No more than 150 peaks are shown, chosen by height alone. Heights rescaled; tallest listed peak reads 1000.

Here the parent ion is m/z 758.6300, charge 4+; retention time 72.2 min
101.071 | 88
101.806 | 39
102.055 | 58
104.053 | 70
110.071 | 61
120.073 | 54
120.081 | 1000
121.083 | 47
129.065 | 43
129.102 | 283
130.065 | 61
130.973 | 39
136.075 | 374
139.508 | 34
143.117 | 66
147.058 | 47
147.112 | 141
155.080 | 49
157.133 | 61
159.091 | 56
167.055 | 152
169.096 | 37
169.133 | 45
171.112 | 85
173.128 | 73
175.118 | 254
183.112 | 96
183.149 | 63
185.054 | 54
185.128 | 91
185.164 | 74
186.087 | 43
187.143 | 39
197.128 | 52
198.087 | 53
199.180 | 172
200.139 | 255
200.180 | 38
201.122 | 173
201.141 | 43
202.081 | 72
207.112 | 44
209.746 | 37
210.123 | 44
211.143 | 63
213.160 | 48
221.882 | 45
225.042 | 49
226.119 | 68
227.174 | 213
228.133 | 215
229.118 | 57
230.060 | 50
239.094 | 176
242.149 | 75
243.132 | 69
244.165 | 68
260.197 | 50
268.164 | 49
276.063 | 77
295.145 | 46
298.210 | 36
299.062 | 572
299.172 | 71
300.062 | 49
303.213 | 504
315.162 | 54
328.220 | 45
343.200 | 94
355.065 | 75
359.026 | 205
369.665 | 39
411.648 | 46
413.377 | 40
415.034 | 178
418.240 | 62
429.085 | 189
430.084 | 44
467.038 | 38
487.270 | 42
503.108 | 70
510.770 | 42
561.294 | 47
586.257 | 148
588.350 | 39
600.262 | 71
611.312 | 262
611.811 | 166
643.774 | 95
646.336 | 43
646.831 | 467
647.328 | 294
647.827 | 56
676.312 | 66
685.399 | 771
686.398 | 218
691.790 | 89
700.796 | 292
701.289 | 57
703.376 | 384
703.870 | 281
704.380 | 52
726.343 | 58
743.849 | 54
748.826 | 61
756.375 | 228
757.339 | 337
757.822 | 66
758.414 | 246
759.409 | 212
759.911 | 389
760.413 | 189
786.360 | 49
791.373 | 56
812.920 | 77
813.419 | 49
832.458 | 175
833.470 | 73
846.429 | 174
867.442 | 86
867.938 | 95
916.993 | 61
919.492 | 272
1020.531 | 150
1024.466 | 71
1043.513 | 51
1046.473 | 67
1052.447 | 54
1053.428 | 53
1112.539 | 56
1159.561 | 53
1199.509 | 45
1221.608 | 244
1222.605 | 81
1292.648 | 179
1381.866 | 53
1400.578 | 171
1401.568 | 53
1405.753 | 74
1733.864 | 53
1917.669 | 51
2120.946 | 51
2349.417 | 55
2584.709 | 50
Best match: C(cam)DTGLRN(deam)SFFSNIILAGGSTSFPGLDKR - high, 99%
Mods: carbamidomethylation on C1 and deamidation on N7
Elemental formula: C132H207N37O43S
Intensity explained: 52%
Source protein: Actin-related protein T3 (ACTRT3, Q9BYD9)
Location: 282-309
Species: Homo sapiens
Peak annotations:
mz,ion
120.081,imm(F)
685.399,y6
303.213,y2
646.831,y13²⁺
703.376,y14²⁺
647.328,y13²⁺ 13C
700.796,b12²⁺
919.492,y8
611.312,y12²⁺
200.139,NI-CO internal
175.118,y1
1221.608,y12
686.398,y6 13C
228.133,NI internal
227.174,II internal
1292.648,y13
832.458,y7
201.122,LD-CO internal
199.180,II-CO internal
1400.578,b12
611.811,y12²⁺ 13C
1020.531,y9
643.774,b11²⁺
343.200,y6²⁺
185.128,LA internal
691.790,b12-H2O²⁺
101.071,AG-CO internal
171.112,GL internal
1222.605,y12 13C
276.063,b2
242.149,LAG internal
1405.753,y14
202.081,SN internal
600.262,b10²⁺
299.172,LAGG internal
143.117,GL-CO internal
418.240,y3
916.993,y18²⁺
157.133,LA-CO internal
748.826,b13-NH3²⁺
229.118,LD internal
647.827,y13²⁺ 13C2
315.162,SNI internal
1052.447,b9
268.164,PGL internal
155.080,PG internal
121.083,imm(F) 13C
295.145,FF internal
1199.509,b10
201.141,NI-CO internal 13C
186.087,AGG internal
129.065,AG internal
510.770,y9²⁺
588.350,y5
298.210,ILA internal

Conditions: This sample is of Homo sapiens origin. Experimental condition: material: ejaculated spermatozoa. Digestion of the proteins employed trypsin. Acquired with HCD fragmentation.